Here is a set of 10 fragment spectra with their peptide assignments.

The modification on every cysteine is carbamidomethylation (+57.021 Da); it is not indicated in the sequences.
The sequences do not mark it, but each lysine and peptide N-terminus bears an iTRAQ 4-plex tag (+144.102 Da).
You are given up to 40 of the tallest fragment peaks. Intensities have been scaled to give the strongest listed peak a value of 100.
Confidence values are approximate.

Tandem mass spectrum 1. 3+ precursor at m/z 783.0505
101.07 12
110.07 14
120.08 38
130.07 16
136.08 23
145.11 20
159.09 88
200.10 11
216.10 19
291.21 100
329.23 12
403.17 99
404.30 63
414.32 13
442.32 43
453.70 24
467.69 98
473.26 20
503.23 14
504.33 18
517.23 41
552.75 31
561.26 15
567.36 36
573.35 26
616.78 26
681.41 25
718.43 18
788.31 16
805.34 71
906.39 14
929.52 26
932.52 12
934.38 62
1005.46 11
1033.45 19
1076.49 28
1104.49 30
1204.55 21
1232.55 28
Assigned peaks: y1+ (291.21), b6++ (403.17), b7++ (467.69), immonium W (159.09), b6+ (805.34), y2+ (404.30), b7+ (934.38), b8++ (517.23), immonium F (120.08), y3+ (567.36), b9++ (552.75), b9+ (1104.49), b10+ (1232.55), a9+ (1076.49), b10++ (616.78), y6+ (929.52), y4+ (681.41), immonium Y (136.08), a10+ (1204.55), tag ion (145.11), b3+ (473.26), int. TN (216.10), b8+ (1033.45), b6-NH3+ (788.31), a7+ (906.39), immonium Q (101.07), a8+ (1005.46), int. AQ (200.10)
Interpretation: GRDCGDEVAQWFTNYLK (99%)
PTMs: only the fixed ones; Molecular formula: C98[13C]6H155N27[15N]2O31S; Explained intensity: 83%; Protein: Mitochondrial amidoxime reducing component 2 (Mtarc2, Q922Q1); Order taken from the database: G1-D3, C4-D6, F12-T13

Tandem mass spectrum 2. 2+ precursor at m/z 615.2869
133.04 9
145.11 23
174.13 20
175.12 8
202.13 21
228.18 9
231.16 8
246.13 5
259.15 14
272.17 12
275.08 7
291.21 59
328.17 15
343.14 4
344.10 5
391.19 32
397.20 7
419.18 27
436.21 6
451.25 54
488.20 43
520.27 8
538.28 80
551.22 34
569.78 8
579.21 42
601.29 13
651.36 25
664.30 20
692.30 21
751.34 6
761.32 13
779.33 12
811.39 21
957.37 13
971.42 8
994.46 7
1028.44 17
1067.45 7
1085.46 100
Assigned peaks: y3+ (538.28), y1+ (291.21), y2+ (451.25), b4+ (579.21), a4+ (551.22), a3+ (391.19), b3+ (419.18), y4+ (651.36), tag ion (145.11), y5+ (811.39), b5+ (692.30), b1+ (202.13), a1+ (174.13), a5+ (664.30), y7+ (1028.44), b2+ (259.15), b6-H2O+ (761.32), b6+ (779.33), immonium C(cam) (133.04), y6+ (971.42), y3-H2O+ (520.27), a2+ (231.16), y5-H2O++ (397.20), a6+ (751.34)
Interpretation: GGCCLSCK (99%)
PTMs: only the fixed ones; Molecular formula: C42[13C]6H84N14[15N]2O15S3; Explained intensity: 69%; Order taken from the database: none

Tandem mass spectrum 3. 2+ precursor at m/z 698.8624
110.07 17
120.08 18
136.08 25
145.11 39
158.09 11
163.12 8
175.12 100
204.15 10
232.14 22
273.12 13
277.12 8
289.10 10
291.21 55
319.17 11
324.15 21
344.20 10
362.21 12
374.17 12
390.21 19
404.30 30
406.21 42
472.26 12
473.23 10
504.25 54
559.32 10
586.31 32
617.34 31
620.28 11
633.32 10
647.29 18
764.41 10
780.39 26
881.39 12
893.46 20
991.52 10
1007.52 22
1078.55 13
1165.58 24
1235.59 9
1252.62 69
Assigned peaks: y1+ (175.12), int. NLFE (504.25), tag ion (145.11), b5+ (617.34), y6+ (780.39), y10+ (1165.58), y8+ (1007.52), b1+ (232.14), b3+ (390.21), immonium F (120.08), y9+ (1078.55), y2-NH3+ (273.12), a3+ (362.21), y3-NH3+ (374.17), b2+ (319.17), y1-NH3+ (158.09), a1+ (204.15), b6+ (764.41), y5+ (633.32), int. FE (277.12)
Interpretation: SSANLFEITDR (99%)
PTMs: only the fixed ones; Molecular formula: C57[13C]3H97N16[15N]O21; Explained intensity: 52%; Order taken from the database: N4-L5, E7-D10

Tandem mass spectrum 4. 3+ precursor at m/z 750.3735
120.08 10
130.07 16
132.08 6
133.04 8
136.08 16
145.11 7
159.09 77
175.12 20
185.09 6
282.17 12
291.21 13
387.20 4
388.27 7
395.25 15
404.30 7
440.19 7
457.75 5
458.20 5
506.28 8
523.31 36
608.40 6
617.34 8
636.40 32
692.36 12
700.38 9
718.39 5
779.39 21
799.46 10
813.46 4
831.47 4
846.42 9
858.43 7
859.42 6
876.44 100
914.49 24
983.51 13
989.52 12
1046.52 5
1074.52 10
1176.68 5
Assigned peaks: y7+ (876.44), immonium W (159.09), b3+ (523.31), b4+ (636.40), b6+ (914.49), y6+ (779.39), y1+ (175.12), immonium Y (136.08), b2+ (395.25), y8+ (989.52), y5+ (692.36), b1+ (282.17), b7+ (1074.52), b5+ (799.46), immonium C(cam) (133.04), y4+ (506.28), tag ion (145.11), y7-H2O+ (858.43), y7-NH3+ (859.42), int. PS (185.09), a4+ (608.40), a7+ (1046.52), int. PSWS (458.20), b6++ (457.75), int. WSL (387.20)
Interpretation: HIQLYDCWLPSWSLMR (99%)
PTMs: only the fixed ones; Molecular formula: C101[13C]3H153N26[15N]O25S2; Explained intensity: 79%; Protein: Y-linked serine-like protease (Prssly, A0A060GQ68); Order taken from the database: S13-M15

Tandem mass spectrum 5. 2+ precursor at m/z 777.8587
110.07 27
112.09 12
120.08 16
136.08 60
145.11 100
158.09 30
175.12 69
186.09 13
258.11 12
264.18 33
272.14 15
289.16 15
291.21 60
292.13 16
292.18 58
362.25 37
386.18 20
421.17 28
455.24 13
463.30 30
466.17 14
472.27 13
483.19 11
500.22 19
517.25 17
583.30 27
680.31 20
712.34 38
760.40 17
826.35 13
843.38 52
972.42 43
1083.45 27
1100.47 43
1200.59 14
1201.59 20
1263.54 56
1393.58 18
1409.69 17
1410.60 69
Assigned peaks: tag ion (145.11), y1+ (175.12), immonium Y (136.08), b1+ (292.18), y9+ (1263.54), y6+ (843.38), y7+ (972.42), y8+ (1100.47), b4+ (712.34), a1+ (264.18), y1-NH3+ (158.09), int. YQE (421.17), b3+ (583.30), y8-NH3+ (1083.45), y3-NH3+ (386.18), y5+ (680.31), y4-NH3+ (500.22), y4+ (517.25), int. YQ (292.13), immonium F (120.08), y2+ (289.16), y2-NH3+ (272.14), y6-NH3+ (826.35), b2+ (455.24), int. QE (258.11), immonium R-NH3 (112.09)
Interpretation: FYQEYYNNNR (99%)
PTMs: only the fixed ones; Molecular formula: C68[13C]3H95N18[15N]O21; Explained intensity: 70%; Protein: Sperm microtubule associated protein 2 (Spmap2, Q9JMB1); Order taken from the database: none

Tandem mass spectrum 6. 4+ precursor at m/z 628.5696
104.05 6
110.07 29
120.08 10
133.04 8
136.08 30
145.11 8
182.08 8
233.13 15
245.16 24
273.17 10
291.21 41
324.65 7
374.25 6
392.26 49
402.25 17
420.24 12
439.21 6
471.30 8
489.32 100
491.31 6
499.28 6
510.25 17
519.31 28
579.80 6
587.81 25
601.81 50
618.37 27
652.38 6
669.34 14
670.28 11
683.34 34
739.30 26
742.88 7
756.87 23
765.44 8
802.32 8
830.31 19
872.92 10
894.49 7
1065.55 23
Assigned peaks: y3+ (489.32), b9++ (601.81), y2+ (392.26), y1+ (291.21), b10++ (683.34), immonium Y (136.08), immonium H (110.07), b3+ (519.31), b4+ (618.37), y3++ (245.16), b8+ (1065.55), b11++ (756.87), b2+ (420.24), immonium F (120.08), b13-H2O++ (872.92), b1+ (273.17), tag ion (145.11), b5+ (765.44), y3-H2O+ (471.30), b6+ (894.49), y4+ (652.38), y2-H2O+ (374.25), a3+ (491.31)
Interpretation: QFVVFEGNHYFYSPYPTK (99%)
PTMs: only the fixed ones; Molecular formula: C117[13C]6H167N25[15N]2O30; Explained intensity: 73%; Protein: Dolichyl-diphosphooligosaccharide--protein glycosyltransferase subunit 1 (Rpn1, Q91YQ5); Order taken from the database: G7-N8, Y12-P14

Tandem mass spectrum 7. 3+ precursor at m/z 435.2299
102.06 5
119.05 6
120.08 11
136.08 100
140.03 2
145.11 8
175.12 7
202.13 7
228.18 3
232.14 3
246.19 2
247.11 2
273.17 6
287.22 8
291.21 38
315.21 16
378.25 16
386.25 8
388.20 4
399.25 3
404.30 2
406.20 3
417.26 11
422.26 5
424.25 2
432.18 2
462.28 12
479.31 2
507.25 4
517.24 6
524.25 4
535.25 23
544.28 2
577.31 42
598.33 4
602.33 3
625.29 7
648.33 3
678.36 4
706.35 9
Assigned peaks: immonium Y (136.08), b4+ (577.31), y1+ (291.21), y2+ (378.25), b2+ (315.21), b3+ (462.28), immonium F (120.08), y3-H2O+ (417.26), b5+ (706.35), a2+ (287.22), tag ion (145.11), b1+ (202.13), immonium E (102.06), y4+ (598.33), a5+ (678.36)
Interpretation: GLFDEYGSK (99%)
PTMs: only the fixed ones; Molecular formula: C54[13C]6H90N12[15N]2O18; Explained intensity: 72%; Protein: Endoplasmin (Hsp90b1, P08113); Order taken from the database: Y6-G7

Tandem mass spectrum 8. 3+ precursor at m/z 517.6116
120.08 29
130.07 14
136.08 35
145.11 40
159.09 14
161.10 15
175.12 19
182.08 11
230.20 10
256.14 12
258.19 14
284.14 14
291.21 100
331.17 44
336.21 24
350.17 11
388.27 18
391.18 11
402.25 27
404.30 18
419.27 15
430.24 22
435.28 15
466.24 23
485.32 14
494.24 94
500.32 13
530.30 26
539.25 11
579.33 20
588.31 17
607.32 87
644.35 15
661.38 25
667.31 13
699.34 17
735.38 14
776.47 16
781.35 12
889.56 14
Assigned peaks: y1+ (291.21), b3+ (494.24), b4+ (607.32), b2+ (331.17), tag ion (145.11), immonium Y (136.08), y2-NH3+ (402.25), y3-NH3+ (530.30), y4+ (661.38), a3+ (466.24), a4+ (579.33), y2+ (419.27), y4-NH3+ (644.35), int. PW (284.14), immonium W (159.09), int. PW-CO (256.14)
Interpretation: ADYLPWNQQK (99%)
PTMs: only the fixed ones; Molecular formula: C66[13C]6H107N17[15N]2O19; Explained intensity: 61%; Protein: Predicted gene 15229 (Gm15229, A0ABJ3HNY8); Order taken from the database: A1-D2, P5-W6, N7-Q8

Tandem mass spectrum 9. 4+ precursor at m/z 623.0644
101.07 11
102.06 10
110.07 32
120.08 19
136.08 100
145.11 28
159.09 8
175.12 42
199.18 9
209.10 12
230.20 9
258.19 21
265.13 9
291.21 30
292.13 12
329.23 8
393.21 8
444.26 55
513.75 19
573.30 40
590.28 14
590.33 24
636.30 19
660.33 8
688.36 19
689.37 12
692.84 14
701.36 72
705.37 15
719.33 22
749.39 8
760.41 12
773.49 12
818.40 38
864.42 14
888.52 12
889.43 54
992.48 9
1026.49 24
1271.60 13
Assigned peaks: immonium Y (136.08), b5+ (701.36), b3+ (444.26), y7+ (889.43), y1+ (175.12), b4+ (573.30), y6+ (818.40), immonium H (110.07), tag ion (145.11), y8+ (1026.49), y5+ (719.33), b1+ (258.19), immonium F (120.08), y11++ (636.30), y8++ (513.75), b6+ (864.42), y4+ (590.28), y12++ (692.84), y11+ (1271.60), int. QY (292.13), int. AH (209.10), immonium Q (101.07), immonium E (102.06), b7+ (992.48), a1+ (230.20), y13++ (749.39), b2+ (329.23)
Interpretation: LADEQYQLLSSAHAVEMFHR (99%)
PTMs: only the fixed ones; Molecular formula: C107[13C]3H169N30[15N]O33S; Explained intensity: 80%; Protein: Spectrin alpha chain, erythrocytic 1 (Spta1, P08032); Order taken from the database: S10-A12, M17-H19

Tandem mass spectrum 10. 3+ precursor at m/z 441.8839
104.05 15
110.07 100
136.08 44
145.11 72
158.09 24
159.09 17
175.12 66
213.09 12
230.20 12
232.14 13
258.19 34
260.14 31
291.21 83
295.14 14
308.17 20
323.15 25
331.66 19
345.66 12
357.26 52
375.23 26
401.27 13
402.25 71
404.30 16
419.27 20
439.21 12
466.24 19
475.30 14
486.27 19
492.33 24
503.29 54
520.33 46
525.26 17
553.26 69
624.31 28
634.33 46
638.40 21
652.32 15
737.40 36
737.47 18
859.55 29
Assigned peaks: immonium H (110.07), tag ion (145.11), b3+ (553.26), y1+ (175.12), y4+ (503.29), y5+ (634.33), immonium Y (136.08), y3+ (375.23), y1-NH3+ (158.09), b1+ (308.17), y4-NH3+ (486.27), a3+ (525.26), immonium M (104.05), b2+ (439.21), b4++ (345.66)
Interpretation: YMNHMQSLR (99%)
PTMs: only the fixed ones; Molecular formula: C53[13C]3H90N17[15N]O15S2; Explained intensity: 47%; Protein: E3 ubiquitin-protein ligase ARIH1 (Arih1, Q9Z1K5); Order taken from the database: S7-L8

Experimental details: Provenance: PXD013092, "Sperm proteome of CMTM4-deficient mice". Species sampled: Mus musculus. Conditions of this sample: material: sperm; itraq mix: Cmtm4 knockout and wild type. The proteins underwent trypsin digestion. Instrument | Q Exactive.